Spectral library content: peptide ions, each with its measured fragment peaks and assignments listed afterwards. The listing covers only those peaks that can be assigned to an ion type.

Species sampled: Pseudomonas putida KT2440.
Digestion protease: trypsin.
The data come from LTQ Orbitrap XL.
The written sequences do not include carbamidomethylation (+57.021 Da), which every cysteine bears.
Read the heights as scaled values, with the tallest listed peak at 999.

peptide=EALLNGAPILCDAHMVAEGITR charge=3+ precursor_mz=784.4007
173.092,35 "a2"; 183.149,231 "int. PI-CO"; 201.087,485 "b2"; 211.144,198 "int. PI"; 285.157,70 "int. LNG";
314.170,340 "b3"; 446.269,32 "y4"; 646.347,73 "y6"; 736.847,127 "y13(2+)"; 745.429,32 "y7";
841.922,999 "y15(2+)"; 876.463,69 "y8"; 877.447,93 "y16(2+)"; 905.958,212 "y17(2+)"; 962.970,255 "y18(2+)";
1013.518,77 "y9"; 1359.616,169 "y12"; 1472.712,33 "y13"
Estimated probability: 99%